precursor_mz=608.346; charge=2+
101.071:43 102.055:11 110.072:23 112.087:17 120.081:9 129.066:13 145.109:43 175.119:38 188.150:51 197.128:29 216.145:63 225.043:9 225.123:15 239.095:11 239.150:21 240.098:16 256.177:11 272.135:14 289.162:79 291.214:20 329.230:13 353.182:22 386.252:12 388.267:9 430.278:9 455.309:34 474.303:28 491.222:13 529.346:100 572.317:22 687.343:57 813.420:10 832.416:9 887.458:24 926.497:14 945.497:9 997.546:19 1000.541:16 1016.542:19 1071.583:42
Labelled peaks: y1 +R at 175.119, y2 +N at 289.162, y7 at 887.458, y8 +L at 1000.541, b1 +(+144.10)-A at 216.145, b2 +L at 329.230, b4 +NE at 572.317, y2-NH3 at 272.135, a1 at 188.150, immonium E at 102.055, immonium R-NH3 at 112.087, whole tag at 145.109
Assignment: (+144.10)-ALNEEIINR (99%)
Modifications: an iTRAQ 4-plex tag on the N-terminus
Molecular formula: C49[13C]3H90N15[15N]O17
Intensity explained: 38%
Bond coverage: 5 of 8
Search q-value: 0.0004
From protein: Microtubule-actin cross-linking factor 1, isoforms 6/7 (Macf1, Q69ZZ9)
Neutral mass: 1214.677 Da

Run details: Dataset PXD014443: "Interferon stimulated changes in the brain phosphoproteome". Derived from Mus musculus. Sample details: material: primary astrocytes; extract: singly phosphorylated peptides; fraction: 2. The protease used was trypsin. The instrument was Q Exactive.